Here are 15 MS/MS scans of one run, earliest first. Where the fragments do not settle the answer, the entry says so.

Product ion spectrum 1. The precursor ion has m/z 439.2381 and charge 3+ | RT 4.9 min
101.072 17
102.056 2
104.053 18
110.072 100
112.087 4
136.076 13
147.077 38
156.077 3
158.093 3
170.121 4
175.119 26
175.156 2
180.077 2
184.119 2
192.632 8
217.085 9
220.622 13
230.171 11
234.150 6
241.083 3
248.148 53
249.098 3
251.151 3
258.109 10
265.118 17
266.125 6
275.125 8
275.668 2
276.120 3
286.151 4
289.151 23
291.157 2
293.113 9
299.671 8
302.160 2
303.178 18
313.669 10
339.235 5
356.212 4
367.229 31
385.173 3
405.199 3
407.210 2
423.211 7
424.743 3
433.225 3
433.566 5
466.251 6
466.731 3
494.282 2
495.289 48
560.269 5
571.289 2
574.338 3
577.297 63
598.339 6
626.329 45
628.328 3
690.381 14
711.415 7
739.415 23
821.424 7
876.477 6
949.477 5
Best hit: [TMT6plex]-HQMIHHQR
ID confidence: 99%
Runners-up: none close
PTMs: a TMT 6/10/11-plex tag on the N-terminus | Monoisotopic mass: 1314.6930 Da | Share of listed intensity explained: 77% | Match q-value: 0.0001
Marked peaks: imm Q = 101.072 | imm M = 104.053 | imm H = 110.072 | imm R-NH3 = 112.087 | y1-NH3 = 158.093 | y1 = 175.119 | b1++ = 184.119 | y3++ = 220.622 | whole tag = 230.171 | b2++ = 248.148 | internal-IH = 251.151 | internal-HQ = 266.125 | internal-HH = 275.125 | y2-NH3 = 286.151 | y4++ = 289.151 | y2 = 303.178 | b3++ = 313.669 | a1 = 339.235 | b1 = 367.229 | y3-NH3 = 423.211 | parent-NH3+++ = 433.566 | y7-NH3++ = 466.731 | b2 = 495.289 | y4-NH3 = 560.269 | y4 = 577.297 | a3 = 598.339 | b3 = 626.329 | y5 = 690.381 | a4 = 711.415 | b4 = 739.415 | y6 = 821.424 | b5 = 876.477 | y7 = 949.477

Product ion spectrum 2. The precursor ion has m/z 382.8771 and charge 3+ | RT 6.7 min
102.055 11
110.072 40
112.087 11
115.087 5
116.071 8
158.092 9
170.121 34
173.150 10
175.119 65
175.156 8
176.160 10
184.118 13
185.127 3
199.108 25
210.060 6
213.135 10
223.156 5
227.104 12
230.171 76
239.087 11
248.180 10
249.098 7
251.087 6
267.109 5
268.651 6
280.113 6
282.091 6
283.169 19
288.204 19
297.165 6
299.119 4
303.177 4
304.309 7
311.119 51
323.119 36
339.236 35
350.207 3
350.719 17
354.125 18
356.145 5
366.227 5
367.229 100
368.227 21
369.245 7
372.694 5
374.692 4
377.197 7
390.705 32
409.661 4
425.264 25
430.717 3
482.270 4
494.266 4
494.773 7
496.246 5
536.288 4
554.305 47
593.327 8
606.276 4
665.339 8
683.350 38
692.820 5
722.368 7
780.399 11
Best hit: [TMT6plex]-HPEEHIR
ID confidence: 90%
Runners-up: none close
PTMs: a TMT 6/10/11-plex tag on the N-terminus | Monoisotopic mass: 1145.6144 Da | Share of listed intensity explained: 63% | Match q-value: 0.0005
Marked peaks: imm E = 102.055 | imm H = 110.072 | imm R-NH3 = 112.087 | y1-NH3 = 158.092 | y1 = 175.119 | b1++ = 184.118 | internal-PE-CO = 199.108 | y3++ = 213.135 | internal-PE = 227.104 | whole tag = 230.171 | internal-EH-H2O = 249.098 | internal-EH = 267.109 | y4-H2O++ = 268.651 | y2 = 288.204 | b3++ = 297.165 | a1 = 339.236 | internal-PEE = 356.145 | b1 = 367.229 | y6++ = 390.705 | y3 = 425.264 | y4 = 554.305 | b3 = 593.327 | y5-H2O = 665.339 | y5 = 683.350 | b4 = 722.368 | y6 = 780.399

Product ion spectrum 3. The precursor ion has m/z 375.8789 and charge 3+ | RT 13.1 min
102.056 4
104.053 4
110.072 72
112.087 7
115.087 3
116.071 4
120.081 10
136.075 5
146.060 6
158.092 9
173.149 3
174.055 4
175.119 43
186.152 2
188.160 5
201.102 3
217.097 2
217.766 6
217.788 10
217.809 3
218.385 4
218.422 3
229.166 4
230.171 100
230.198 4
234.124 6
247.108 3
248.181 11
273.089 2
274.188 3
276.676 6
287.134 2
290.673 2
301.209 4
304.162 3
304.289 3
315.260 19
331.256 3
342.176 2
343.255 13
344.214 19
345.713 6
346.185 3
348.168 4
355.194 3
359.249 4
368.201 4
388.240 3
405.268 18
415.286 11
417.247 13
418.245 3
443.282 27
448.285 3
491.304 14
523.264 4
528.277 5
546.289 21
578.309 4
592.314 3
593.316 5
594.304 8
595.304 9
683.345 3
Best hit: [TMT6plex]-NVHELER
ID confidence: 99%
Runners-up: none close
PTMs: a TMT 6/10/11-plex tag on the N-terminus | Monoisotopic mass: 1124.6141 Da | Share of listed intensity explained: 59% | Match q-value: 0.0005
Marked peaks: imm E = 102.056 | imm H = 110.072 | imm R-NH3 = 112.087 | y1-NH3 = 158.092 | y1 = 175.119 | whole tag = 230.171 | y2-NH3 = 287.134 | b3++ = 290.673 | y2 = 304.162 | y5++ = 342.176 | b1 = 344.214 | b4-H2O++ = 346.185 | b4++ = 355.194 | a2 = 415.286 | y3 = 417.247 | b2 = 443.282 | y4-H2O = 528.277 | y4 = 546.289 | y5 = 683.345

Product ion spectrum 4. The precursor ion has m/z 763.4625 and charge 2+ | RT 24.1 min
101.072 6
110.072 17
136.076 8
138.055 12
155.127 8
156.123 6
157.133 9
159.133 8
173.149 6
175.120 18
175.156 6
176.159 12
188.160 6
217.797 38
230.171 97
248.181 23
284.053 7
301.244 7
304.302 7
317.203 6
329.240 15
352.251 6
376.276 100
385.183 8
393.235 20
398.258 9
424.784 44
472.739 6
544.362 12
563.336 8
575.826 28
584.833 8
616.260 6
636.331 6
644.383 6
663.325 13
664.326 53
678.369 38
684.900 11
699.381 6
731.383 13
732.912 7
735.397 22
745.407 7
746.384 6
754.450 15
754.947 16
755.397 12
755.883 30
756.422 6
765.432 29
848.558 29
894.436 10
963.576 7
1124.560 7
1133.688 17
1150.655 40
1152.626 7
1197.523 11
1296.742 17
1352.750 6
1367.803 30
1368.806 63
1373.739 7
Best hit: [TMT6plex]-YGIDK[TMT6plex]DK[TMT6plex]
ID confidence: 80%
Runners-up: none close
Marked peaks: imm Y = 136.076 | whole tag = 230.171 | y1 = 376.276 | b1 = 393.235 | b3 = 563.336 | b6++ = 575.826 | b4 = 678.369 | parent-H2O++ = 754.450 | parent-NH3++ = 754.947 | y3 = 848.558 | y4 = 963.576 | y6 = 1133.688 | b6 = 1150.655

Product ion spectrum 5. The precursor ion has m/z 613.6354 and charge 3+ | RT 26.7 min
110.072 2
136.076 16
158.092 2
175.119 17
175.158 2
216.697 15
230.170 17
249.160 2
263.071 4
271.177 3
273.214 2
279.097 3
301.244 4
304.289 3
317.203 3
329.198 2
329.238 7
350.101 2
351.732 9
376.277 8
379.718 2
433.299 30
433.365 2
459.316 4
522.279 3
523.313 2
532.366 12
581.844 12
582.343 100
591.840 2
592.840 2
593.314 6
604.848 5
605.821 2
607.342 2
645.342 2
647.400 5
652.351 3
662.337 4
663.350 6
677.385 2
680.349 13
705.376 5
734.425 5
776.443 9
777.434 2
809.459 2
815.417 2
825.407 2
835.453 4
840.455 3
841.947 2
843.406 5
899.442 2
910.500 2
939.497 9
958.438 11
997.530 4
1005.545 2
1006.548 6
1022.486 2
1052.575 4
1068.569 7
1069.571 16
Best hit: [TMT6plex]-YEASYDM[Oxidation]SDVGK[TMT6plex]
ID confidence: 99%
Runners-up: none close
PTMs: a TMT 6/10/11-plex tag on the N-terminus, oxidation on M7 and a TMT 6/10/11-plex tag on K12 | Monoisotopic mass: 1837.8810 Da | Share of listed intensity explained: 32% | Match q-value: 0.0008
Marked peaks: imm Y = 136.076 | whole tag = 230.170 | internal-DM[Oxidation]S = 350.101 | y1 = 376.277 | y2 = 433.299 | b2 = 522.279 | y3 = 532.366 | b3 = 593.314 | y4 = 647.400 | a4 = 652.351 | b4-H2O = 662.337 | b4 = 680.349 | y5 = 734.425 | a5 = 815.417 | b5-H2O = 825.407 | b5 = 843.406 | b6 = 958.438

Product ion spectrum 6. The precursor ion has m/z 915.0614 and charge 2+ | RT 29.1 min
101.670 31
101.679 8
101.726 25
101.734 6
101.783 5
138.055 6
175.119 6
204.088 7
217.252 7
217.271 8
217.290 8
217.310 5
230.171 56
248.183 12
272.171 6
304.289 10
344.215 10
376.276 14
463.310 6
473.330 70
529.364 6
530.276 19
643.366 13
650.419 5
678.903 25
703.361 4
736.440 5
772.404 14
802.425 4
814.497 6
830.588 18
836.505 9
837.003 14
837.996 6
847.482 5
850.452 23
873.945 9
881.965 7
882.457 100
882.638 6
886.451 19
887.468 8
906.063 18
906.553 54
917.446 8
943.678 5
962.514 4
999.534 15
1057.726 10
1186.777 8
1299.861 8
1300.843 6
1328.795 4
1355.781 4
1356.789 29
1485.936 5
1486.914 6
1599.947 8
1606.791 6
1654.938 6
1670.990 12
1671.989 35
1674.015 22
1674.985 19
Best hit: [TMT6plex]-NGELENIK[TMT6plex]PK[TMT6plex]
ID confidence: 99%
Runners-up: none close
PTMs: a TMT 6/10/11-plex tag on the N-terminus, a TMT 6/10/11-plex tag on K8 and a TMT 6/10/11-plex tag on K10 | Monoisotopic mass: 1828.1027 Da | Share of listed intensity explained: 45% | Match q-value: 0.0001
Marked peaks: whole tag = 230.171 | b1 = 344.215 | y1 = 376.276 | y2 = 473.330 | y5++ = 529.364 | b3 = 530.276 | b4 = 643.366 | y7++ = 650.419 | b8++ = 678.903 | b5 = 772.404 | y3 = 830.588 | b6 = 886.451 | parent-H2O++ = 906.063 | parent-NH3++ = 906.553 | y4 = 943.678 | b7 = 999.534 | y5 = 1057.726 | y6 = 1186.777 | y7 = 1299.861 | a8 = 1328.795 | b8 = 1356.789

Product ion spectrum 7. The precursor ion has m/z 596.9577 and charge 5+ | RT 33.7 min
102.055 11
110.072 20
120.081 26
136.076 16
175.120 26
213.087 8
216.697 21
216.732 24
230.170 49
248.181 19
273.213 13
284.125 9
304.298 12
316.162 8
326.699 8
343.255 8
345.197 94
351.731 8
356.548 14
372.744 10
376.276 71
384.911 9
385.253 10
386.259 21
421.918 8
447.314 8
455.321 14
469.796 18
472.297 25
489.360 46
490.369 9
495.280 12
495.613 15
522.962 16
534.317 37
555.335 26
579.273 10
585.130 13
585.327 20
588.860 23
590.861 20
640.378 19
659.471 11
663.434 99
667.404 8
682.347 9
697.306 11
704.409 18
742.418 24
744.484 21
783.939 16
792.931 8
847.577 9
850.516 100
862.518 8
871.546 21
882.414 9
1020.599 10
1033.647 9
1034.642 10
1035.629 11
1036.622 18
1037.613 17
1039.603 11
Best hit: [TMT6plex]-K[TMT6plex]DVHEITSDTAPK[TMT6plex]PDAVLK[TMT6plex]
ID confidence: 98%
Runners-up: none close
PTMs: a TMT 6/10/11-plex tag on the N-terminus, a TMT 6/10/11-plex tag on K1, a TMT 6/10/11-plex tag on K13 and a TMT 6/10/11-plex tag on K19 | Monoisotopic mass: 2979.7416 Da | Share of listed intensity explained: 47% | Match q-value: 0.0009
Marked peaks: imm E = 102.055 | imm H = 110.072 | whole tag = 230.170 | internal-PDA = 284.125 | b2++ = 351.731 | b5+++ = 356.548 | y1 = 376.276 | b4++ = 469.796 | y2 = 489.360 | b9+++ = 495.280 | b9+++ isotope = 495.613 | b5++ = 534.317 | b6++ = 590.861 | y4 = 659.471 | y8++ = 663.434 | internal-PK[TMT6plex]PD = 667.404 | b9++ = 742.418 | b10-H2O++ = 783.939 | b10++ = 792.931 | y12++ = 850.516 | y6 = 871.546

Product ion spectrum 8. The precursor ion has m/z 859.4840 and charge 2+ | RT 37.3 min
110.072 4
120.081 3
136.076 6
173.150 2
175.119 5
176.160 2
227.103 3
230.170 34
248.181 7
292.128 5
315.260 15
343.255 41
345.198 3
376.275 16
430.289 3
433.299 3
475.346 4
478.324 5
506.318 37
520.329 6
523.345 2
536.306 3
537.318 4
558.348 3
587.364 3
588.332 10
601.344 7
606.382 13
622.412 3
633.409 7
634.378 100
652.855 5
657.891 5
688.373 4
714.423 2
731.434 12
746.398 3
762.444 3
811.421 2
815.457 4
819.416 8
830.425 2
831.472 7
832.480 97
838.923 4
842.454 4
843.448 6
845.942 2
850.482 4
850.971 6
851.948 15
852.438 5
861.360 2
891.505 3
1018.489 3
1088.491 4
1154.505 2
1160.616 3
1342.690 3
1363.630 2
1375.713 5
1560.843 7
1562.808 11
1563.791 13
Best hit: [TMT6plex]-ISQGSSGSYFVK[TMT6plex]
ID confidence: 99%
Runners-up: none close
PTMs: a TMT 6/10/11-plex tag on the N-terminus and a TMT 6/10/11-plex tag on K12 | Monoisotopic mass: 1716.9452 Da | Share of listed intensity explained: 24% | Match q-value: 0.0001
Marked peaks: imm F = 120.081 | imm Y = 136.076 | whole tag = 230.170 | a1 = 315.260 | b1 = 343.255 | y1 = 376.275 | b2 = 430.289 | y2 = 475.346 | b3 = 558.348 | y3 = 622.412 | parent-H2O++ = 850.482 | parent-NH3++ = 850.971 | y9 = 1160.616 | b11 = 1342.690 | y11 = 1375.713

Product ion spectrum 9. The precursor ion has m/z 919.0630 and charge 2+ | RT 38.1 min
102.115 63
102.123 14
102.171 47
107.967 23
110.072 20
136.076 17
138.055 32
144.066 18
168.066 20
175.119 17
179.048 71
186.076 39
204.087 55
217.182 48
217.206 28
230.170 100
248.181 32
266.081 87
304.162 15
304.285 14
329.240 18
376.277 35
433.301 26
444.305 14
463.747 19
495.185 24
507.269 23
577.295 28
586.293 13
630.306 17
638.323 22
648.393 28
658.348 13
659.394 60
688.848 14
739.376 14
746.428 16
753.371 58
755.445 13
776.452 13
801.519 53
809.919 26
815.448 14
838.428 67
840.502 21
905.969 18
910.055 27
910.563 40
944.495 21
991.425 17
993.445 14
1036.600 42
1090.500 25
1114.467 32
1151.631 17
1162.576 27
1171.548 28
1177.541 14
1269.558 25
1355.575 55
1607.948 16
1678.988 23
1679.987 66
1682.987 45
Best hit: [TMT6plex]-VK[TMT6plex]DFLQSQGK[TMT6plex]
ID confidence: 99%
Runners-up: none close
PTMs: a TMT 6/10/11-plex tag on the N-terminus, a TMT 6/10/11-plex tag on K2 and a TMT 6/10/11-plex tag on K10 | Monoisotopic mass: 1836.1078 Da | Share of listed intensity explained: 21% | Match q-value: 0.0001
Marked peaks: whole tag = 230.170 | b1 = 329.240 | y1 = 376.277 | y2 = 433.301 | y4 = 648.393 | y9-NH3++ = 746.428 | y5 = 776.452 | b3 = 801.519 | parent-H2O++ = 910.055 | parent-NH3++ = 910.563 | y7 = 1036.600 | y8 = 1151.631

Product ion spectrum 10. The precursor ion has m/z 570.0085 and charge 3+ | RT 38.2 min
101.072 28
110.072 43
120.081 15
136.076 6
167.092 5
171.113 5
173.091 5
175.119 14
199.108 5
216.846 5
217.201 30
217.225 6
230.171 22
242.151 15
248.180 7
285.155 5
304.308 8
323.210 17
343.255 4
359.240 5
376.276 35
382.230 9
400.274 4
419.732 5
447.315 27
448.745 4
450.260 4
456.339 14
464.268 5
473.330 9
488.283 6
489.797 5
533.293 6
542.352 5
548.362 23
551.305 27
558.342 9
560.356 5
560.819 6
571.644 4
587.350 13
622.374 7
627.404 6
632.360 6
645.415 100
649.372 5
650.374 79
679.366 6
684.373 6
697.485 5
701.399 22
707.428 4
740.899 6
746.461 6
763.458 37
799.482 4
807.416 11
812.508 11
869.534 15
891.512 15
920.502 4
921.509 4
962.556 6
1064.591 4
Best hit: [TMT6plex]-AYSVLQATPTAK[TMT6plex]
ID confidence: 99%
Runners-up: none close
PTMs: a TMT 6/10/11-plex tag on the N-terminus and a TMT 6/10/11-plex tag on K12 | Monoisotopic mass: 1706.9973 Da | Share of listed intensity explained: 58% | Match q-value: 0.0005
Marked peaks: imm Q = 101.072 | imm Y = 136.076 | internal-TP-CO = 171.113 | internal-AT = 173.091 | internal-TP = 199.108 | whole tag = 230.171 | internal-LQ = 242.151 | y4++ = 323.210 | y1 = 376.276 | y2 = 447.315 | b2 = 464.268 | b3-H2O = 533.293 | y3 = 548.362 | b3 = 551.305 | a4 = 622.374 | y4-H2O = 627.404 | b4-H2O = 632.360 | y4 = 645.415 | b4 = 650.374 | y5 = 746.461 | b5 = 763.458 | y6-H2O = 799.482 | b6 = 891.512 | b7 = 962.556

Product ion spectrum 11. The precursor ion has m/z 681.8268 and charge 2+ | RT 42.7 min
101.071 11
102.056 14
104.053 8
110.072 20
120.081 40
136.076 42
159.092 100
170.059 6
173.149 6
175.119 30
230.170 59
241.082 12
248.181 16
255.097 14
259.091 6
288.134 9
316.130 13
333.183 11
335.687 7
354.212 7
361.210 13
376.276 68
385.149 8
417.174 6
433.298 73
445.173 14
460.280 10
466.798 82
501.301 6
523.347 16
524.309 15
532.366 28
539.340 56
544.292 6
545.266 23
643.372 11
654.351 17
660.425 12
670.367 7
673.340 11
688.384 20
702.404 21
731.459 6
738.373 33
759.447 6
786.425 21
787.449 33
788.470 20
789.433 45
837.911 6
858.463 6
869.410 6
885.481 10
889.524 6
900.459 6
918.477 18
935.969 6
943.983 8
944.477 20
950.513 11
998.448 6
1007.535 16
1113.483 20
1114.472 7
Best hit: [Acetyl]-SEWESYYK[TMT6plex]
ID confidence: 99%
Runners-up: none close
PTMs: acetylation on the N-terminus and a TMT 6/10/11-plex tag on K8 | Monoisotopic mass: 1361.6342 Da | Share of listed intensity explained: 36% | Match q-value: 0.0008
Marked peaks: a1 = 102.056 | imm Y = 136.076 | imm W = 159.092 | whole tag = 230.170 | b2-H2O = 241.082 | b2 = 259.091 | y1 = 376.276 | a3 = 417.174 | b3 = 445.173 | y2 = 539.340 | y3 = 702.404 | y4 = 789.433 | y5 = 918.477
Likely interfering peptide: [TMT6plex]-VSANSVYGFTGAQVGK[TMT6plex], charge 3, m/z 681.72; its peaks: y2 = 433.298 | y3 = 532.366 | y4 = 660.425 | b5 = 688.384 | y5 = 731.459 | b6 = 787.449 | b7 = 950.513 | b8 = 1007.535

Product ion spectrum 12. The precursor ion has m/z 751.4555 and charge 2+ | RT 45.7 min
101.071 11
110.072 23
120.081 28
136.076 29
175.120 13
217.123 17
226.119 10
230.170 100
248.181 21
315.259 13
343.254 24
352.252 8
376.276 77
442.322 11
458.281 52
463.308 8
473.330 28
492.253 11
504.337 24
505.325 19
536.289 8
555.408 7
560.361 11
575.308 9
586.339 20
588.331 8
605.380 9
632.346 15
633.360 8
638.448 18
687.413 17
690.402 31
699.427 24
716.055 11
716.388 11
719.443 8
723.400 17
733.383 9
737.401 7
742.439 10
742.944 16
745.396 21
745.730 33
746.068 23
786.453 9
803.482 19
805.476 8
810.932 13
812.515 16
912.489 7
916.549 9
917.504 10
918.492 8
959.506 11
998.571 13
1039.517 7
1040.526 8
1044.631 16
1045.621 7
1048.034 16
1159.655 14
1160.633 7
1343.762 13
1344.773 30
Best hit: [TMT6plex]-LDQLLGEQK[TMT6plex]
ID confidence: 95%
Runners-up: none close
PTMs: a TMT 6/10/11-plex tag on the N-terminus and a TMT 6/10/11-plex tag on K9 | Monoisotopic mass: 1500.8917 Da | Share of listed intensity explained: 44% | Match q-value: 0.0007
Marked peaks: imm Q = 101.071 | whole tag = 230.170 | a1 = 315.259 | b1 = 343.254 | y1 = 376.276 | b2 = 458.281 | y2 = 504.337 | b3 = 586.339 | y4 = 690.402 | b4 = 699.427 | parent-H2O++ = 742.439 | parent-NH3++ = 742.944 | y5-NH3 = 786.453 | y5 = 803.482 | b5 = 812.515 | b7 = 998.571 | y7 = 1044.631 | y8 = 1159.655

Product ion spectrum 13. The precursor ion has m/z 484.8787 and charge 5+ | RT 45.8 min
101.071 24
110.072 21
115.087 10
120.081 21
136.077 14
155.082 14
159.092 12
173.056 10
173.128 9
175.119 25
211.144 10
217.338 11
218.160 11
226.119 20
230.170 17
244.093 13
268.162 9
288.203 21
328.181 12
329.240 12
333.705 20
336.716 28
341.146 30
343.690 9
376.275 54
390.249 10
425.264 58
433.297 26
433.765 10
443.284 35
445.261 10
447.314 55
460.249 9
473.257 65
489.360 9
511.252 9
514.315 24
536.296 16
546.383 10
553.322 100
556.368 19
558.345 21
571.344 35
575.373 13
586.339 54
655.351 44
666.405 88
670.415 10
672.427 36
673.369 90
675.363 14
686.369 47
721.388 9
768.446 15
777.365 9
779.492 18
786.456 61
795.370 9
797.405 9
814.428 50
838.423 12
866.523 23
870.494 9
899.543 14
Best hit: [TMT6plex]-VNAGDQPGADLGPLITPQAK[TMT6plex]
ID confidence: 99%
Runners-up: none close
PTMs: a TMT 6/10/11-plex tag on the N-terminus and a TMT 6/10/11-plex tag on K20 | Monoisotopic mass: 2419.3477 Da | Share of listed intensity explained: 34% | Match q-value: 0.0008
Marked peaks: imm Q = 101.071 | internal-PGA = 226.119 | whole tag = 230.170 | internal-AGD = 244.093 | b1 = 329.240 | y4++ = 336.716 | internal-DQP = 341.146 | y1 = 376.275 | b2 = 443.284 | y2 = 447.314 | internal-PGADLG = 511.252 | b3 = 514.315 | y3-NH3 = 558.345 | b4 = 571.344 | y3 = 575.373 | y4 = 672.427 | b5 = 686.369 | b6-NH3 = 797.405 | b6 = 814.428

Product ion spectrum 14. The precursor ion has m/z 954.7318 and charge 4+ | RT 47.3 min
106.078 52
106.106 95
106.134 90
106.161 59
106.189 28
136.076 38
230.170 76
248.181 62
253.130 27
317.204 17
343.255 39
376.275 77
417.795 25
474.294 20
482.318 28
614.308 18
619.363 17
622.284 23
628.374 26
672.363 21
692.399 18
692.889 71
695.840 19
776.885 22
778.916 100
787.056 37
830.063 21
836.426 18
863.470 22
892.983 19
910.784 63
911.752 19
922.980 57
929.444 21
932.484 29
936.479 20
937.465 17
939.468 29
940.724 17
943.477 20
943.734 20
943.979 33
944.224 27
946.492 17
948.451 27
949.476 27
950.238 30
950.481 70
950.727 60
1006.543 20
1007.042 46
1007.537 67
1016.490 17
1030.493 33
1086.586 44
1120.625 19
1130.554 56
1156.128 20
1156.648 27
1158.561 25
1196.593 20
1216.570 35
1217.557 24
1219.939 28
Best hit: [TMT6plex]-LMQQLQDLEEC[Carbamidomethyl]REELDGDEYEETK[TMT6plex]K[TMT6plex]
ID confidence: 99%
Runners-up: none close
PTMs: a TMT 6/10/11-plex tag on the N-terminus, carbamidomethylation on C11, a TMT 6/10/11-plex tag on K24 and a TMT 6/10/11-plex tag on K25 | Monoisotopic mass: 3814.8850 Da | Share of listed intensity explained: 45% | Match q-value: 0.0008
Marked peaks: imm Y = 136.076 | whole tag = 230.170 | b1 = 343.255 | y1 = 376.275 | y3++ = 417.795 | b2 = 474.294 | y4++ = 482.318 | y6-H2O++ = 619.363 | y6++ = 628.374 | y7++ = 692.889 | y9++ = 778.916 | y15+++ = 787.056 | y16+++ = 830.063 | y10++ = 836.426 | y11++ = 892.983 | y18+++ = 910.784 | parent-H2O++++ = 950.238 | parent-NH3++++ = 950.481 | parent-NH3++++ isotope = 950.727 | b14++ = 1016.490 | b7 = 1086.586 | b16++ = 1130.554 | y24+++ = 1158.561 | b18++ = 1216.570

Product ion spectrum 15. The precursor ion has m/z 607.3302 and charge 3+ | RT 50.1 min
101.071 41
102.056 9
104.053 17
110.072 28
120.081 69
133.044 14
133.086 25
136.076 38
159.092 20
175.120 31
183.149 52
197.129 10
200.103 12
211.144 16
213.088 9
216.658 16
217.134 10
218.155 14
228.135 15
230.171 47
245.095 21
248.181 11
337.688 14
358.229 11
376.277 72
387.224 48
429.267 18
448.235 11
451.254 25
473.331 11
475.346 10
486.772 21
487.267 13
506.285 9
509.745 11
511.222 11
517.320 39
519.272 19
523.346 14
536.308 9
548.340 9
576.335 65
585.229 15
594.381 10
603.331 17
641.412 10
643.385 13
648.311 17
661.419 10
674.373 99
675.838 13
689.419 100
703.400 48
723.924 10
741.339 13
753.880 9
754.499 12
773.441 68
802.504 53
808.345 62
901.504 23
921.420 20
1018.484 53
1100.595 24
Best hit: [TMT6plex]-QAFLLPIC[Carbamidomethyl]EAAAMR
ID confidence: 99%
Runners-up: none close
PTMs: a TMT 6/10/11-plex tag on the N-terminus and carbamidomethylation on C8 | Monoisotopic mass: 1818.9687 Da | Share of listed intensity explained: 39% | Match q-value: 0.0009
Marked peaks: imm Q = 101.071 | imm E = 102.056 | imm M = 104.053 | imm F = 120.081 | imm C(cam) = 133.044 | y1 = 175.120 | whole tag = 230.171 | b1 = 358.229 | b2 = 429.267 | y4 = 448.235 | y9++ = 509.745 | y5 = 519.272 | a3 = 548.340 | b3 = 576.335 | y6 = 648.311 | b4 = 689.419 | b5 = 802.504 | y7 = 808.345 | y9 = 1018.484

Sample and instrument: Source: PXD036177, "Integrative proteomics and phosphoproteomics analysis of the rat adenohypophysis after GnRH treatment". The sample comes from Rattus norvegicus. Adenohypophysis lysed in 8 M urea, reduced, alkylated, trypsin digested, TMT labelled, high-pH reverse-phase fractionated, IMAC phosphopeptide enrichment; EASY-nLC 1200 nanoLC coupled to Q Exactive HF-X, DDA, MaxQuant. Experimental condition: material: adenohypophysis; multiplexed conditions: negative control and GnRH (gonadorelin) treated. The digesting enzyme was trypsin. Fragmentation type: HCD.